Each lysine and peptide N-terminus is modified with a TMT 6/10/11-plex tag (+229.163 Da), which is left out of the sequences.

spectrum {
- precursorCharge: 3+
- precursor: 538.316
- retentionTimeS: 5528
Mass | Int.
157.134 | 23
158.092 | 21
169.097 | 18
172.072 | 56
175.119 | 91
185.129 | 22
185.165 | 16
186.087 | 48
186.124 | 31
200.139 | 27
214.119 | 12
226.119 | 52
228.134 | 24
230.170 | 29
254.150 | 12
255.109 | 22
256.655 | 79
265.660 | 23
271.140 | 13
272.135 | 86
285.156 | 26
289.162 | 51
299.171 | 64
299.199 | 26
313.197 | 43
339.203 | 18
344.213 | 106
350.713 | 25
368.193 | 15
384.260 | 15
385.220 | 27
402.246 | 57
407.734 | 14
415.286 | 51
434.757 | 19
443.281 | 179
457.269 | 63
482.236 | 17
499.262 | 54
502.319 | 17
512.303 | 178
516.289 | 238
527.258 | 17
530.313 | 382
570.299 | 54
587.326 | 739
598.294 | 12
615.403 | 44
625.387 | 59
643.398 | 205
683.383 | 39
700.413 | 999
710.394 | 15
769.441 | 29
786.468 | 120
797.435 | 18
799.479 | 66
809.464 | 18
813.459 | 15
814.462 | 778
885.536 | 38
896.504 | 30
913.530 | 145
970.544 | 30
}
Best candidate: NVSLGNVLANINR - 99%
Theoretical neutral mass: 1611.9259 Da
Intensity explained: 90%
Residues the ladder does not order: none
Peak labels:
  175.119 y1
  289.162 y2
  402.246 y3
  516.289 y4
  587.326 y5
  799.479 y7
  457.269 y8(2+)
  970.544 y9
  344.213 b1
  443.281 b2
  530.313 b3
  643.398 b4
  700.413 b5
  814.462 b6
  913.530 b7
  158.092 y1-NH3
  272.135 y2-NH3
  385.220 y3-NH3
  499.262 y4-NH3
  570.299 y5-NH3
  512.303 b3-H2O
  625.387 b4-H2O
  797.435 b6-NH3
  896.504 b7-NH3
  415.286 a2
  502.319 a3
  615.403 a4
  786.468 a6
  885.536 a7
  157.134 internal LA-CO
  172.072 internal GN
  185.129 internal LA
  186.087 internal AN
  186.124 internal NV-CO
  200.139 internal NI-CO
  214.119 internal NV
  228.134 internal NI
  271.140 internal GNV
  285.156 internal LGN
  299.171 internal LAN
  230.170 tag ion

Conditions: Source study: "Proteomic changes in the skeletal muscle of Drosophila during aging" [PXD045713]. Origin (species): Drosophila melanogaster. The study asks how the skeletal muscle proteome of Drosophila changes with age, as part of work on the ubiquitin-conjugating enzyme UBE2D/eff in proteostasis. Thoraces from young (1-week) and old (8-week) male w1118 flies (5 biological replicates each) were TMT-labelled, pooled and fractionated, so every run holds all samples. The sample: run type: fraction series; strain: w1118; material: thorax (skeletal muscle), male; mixed conditions: age 1 week and 8 weeks; fraction: 6. Digestion was done with trypsin. The mass spectrometer used was Orbitrap Fusion, with HCD as the fragmentation method.